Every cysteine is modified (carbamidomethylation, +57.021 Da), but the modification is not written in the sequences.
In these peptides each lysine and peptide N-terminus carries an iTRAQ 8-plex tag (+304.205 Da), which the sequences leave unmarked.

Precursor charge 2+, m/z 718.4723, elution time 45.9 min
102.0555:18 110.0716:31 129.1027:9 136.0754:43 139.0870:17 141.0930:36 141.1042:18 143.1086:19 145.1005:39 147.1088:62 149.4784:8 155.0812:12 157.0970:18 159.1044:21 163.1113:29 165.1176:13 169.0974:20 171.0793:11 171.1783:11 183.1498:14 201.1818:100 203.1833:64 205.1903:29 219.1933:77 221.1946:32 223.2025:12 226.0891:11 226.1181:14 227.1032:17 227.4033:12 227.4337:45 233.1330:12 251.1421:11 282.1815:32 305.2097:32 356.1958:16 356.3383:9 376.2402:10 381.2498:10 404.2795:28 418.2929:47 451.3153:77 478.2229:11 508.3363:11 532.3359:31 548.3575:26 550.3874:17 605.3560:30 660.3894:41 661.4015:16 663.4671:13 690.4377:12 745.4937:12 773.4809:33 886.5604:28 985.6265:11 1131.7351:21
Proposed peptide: LNQLLVK
Reliability: high, 98%
Modifications: only the fixed ones
Chemical formula: C52[13C]14H118N16[15N]2O16
Error: -5.8 ppm
Matched intensity: 23%
Cleavages seen: 6 of 6
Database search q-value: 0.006
Organism: Capra hircus
Measured neutral mass: 1434.930 Da
Peak annotations: 451.3153 [y1], 550.3874 [y2], 663.4671 [y3], 418.2929 [b1], 532.3359 [b2], 660.3894 [b3], 773.4809 [b4], 886.5604 [b5], 985.6265 [b6], 305.2097 [tag ion]

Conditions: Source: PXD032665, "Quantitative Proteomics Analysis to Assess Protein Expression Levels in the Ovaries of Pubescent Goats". Sample origin: Capra hircus. The sample: strain: Anhui white goat; material: ovary; itraq mix: prepubertal and pubertal ovaries. Protein digestion was performed with trypsin. Acquired on Q Exactive HF.